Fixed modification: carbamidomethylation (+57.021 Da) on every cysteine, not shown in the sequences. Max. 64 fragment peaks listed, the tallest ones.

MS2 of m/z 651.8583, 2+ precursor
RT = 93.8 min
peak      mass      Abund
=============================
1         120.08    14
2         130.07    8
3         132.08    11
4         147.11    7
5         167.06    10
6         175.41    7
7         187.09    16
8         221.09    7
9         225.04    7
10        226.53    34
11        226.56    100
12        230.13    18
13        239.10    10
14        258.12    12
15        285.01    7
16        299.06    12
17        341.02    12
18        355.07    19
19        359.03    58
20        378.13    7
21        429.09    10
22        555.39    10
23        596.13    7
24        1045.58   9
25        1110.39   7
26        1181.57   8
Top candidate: AWDFDIPVVIK
Probability correct: 90%
Formula: C64H95N13O16; Monoisotopic mass: 1301.7020 Da; Mass error: +0.1 ppm; Cleavages seen: 3 of 10; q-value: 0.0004; Measured neutral mass: 1301.702 Da; Order not fixed by the main ion series: A1-W2, D3-I6, P7-I10
Peak identities: y1+ +K = 147.11 | y5+ = 555.39 | y9+ = 1045.58 | b2+ +AW = 258.12 | a2+ = 230.13 | imm F = 120.08

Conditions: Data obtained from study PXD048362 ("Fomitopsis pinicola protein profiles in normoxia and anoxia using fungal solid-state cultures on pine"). The sample was obtained from Fomitopsis pinicola. The proteins underwent trypsin digestion. Which instrument? Orbitrap Exploris 480.